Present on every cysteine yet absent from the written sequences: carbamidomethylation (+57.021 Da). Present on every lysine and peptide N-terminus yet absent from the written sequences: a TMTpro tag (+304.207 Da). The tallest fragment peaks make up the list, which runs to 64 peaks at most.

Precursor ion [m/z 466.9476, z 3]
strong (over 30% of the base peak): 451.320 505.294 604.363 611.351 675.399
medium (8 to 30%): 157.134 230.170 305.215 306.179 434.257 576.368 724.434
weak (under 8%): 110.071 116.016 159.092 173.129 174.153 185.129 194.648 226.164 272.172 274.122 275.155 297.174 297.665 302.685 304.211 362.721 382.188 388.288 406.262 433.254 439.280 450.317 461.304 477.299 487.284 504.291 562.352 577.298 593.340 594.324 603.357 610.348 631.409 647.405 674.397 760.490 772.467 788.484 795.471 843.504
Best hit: EAVAICK
Match probability: 98%
Explained intensity: 88%
Cleavages seen: 6 of 6
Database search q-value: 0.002
Stretches of unproven order: none
Annotated peaks:
157.13  int(AI-CO)
185.13  int(AI)
226.16  y1^2
274.12  int(IC)
297.67  y2-NH3^2
305.22  intact tag
306.18  y2^2
362.72  y3^2
406.26  a1
434.26  b1
451.32  y1
477.30  a2
487.28  b2-H2O
505.29  b2
576.37  a3
593.34  y2-H2O
594.32  y2-NH3
604.36  b3
611.35  y2
647.41  a4
675.40  b4
724.43  y3
760.49  a5
788.48  b5
795.47  y4

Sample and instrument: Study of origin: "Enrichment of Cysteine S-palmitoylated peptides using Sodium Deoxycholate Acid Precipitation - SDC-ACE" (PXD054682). Organisms in this study: Acyrthosiphon pisum and Mus musculus. Recorded for this sample: material: tissue membrane protein fraction (pooled TMT mix of six tissues); tmt channels: kidney, heart, brain, liver, brown adipose tissue, white adipose tissue (2 replicates each), tissue mixture; extract: SDC-ACE enriched de-palmitoylated peptides; method: TMTpro labelling, high pH RP fractionation, Orbitrap Exploris 480, HCD; fraction: high pH fraction 05. Digestion protease: trypsin. Method used for fragmentation: HCD.